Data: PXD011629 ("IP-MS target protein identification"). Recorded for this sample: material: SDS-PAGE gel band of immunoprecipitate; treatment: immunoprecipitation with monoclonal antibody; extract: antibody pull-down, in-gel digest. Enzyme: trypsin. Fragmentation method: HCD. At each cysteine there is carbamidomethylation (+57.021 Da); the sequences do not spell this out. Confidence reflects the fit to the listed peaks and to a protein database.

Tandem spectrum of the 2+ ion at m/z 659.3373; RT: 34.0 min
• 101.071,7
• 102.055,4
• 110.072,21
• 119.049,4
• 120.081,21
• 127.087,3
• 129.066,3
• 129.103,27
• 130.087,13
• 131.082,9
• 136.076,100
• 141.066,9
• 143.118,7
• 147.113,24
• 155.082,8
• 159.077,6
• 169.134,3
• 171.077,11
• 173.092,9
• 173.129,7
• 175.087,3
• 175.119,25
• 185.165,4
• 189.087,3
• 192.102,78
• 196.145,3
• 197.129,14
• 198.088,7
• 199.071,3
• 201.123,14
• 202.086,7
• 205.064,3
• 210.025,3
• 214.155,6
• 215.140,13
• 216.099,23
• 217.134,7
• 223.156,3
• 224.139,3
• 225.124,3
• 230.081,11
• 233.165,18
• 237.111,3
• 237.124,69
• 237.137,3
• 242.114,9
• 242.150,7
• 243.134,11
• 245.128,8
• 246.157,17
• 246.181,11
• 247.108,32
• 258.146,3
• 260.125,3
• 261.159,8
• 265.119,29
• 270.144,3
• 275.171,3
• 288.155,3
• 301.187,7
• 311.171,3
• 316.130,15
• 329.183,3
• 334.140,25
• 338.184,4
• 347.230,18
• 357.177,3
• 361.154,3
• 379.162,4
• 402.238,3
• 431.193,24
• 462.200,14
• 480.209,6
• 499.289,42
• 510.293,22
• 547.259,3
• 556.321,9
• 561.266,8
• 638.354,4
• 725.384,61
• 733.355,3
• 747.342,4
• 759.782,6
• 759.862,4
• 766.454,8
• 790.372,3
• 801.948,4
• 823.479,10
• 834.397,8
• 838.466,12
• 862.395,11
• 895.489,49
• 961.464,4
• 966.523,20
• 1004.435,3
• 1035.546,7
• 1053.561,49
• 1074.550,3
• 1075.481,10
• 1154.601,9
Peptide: YTSAGISQYTVK
Chance of being right: 99%
Chemical formula: C59H92N14O20 | Monoisotopic mass: 1316.6612 Da | Backbone bonds with an ion: 11 of 11 | Source protein: Putative high affinity immunoglobulin gamma Fc receptor IB (FCGR1BP, Q92637) | Taxon: Homo sapiens
Assignments: imm. Q at 101.071; AG internal at 129.066; y1-H2O at 129.103; y1-NH3 at 130.087; SA-CO internal at 131.082; imm. Y at 136.076; SA-H2O internal at 141.066; y1 at 147.113; SA internal at 159.077; TS-H2O internal at 171.077; IS-CO internal at 173.129; TS internal at 189.087; SQ-H2O internal at 198.088; IS internal at 201.123; SQ internal at 216.099; a2 at 237.124; TSA-H2O internal at 242.114; AGI internal at 242.150; y2 at 246.181; b2-H2O at 247.108; GIS internal at 258.146; TSA internal at 260.125; b2 at 265.119; ISQ-H2O internal at 311.171; ISQ internal at 329.183; b3-H2O at 334.140; y3 at 347.230; SQY-H2O internal at 361.154; SQY internal at 379.162; b5-H2O at 462.200; b5 at 480.209; y4 at 510.293; y5 at 638.354; y6 at 725.384; b8-H2O at 790.372; y7 at 838.466; y8 at 895.489; y9 at 966.523; y10-H2O at 1035.546; y10 at 1053.561; y11 at 1154.601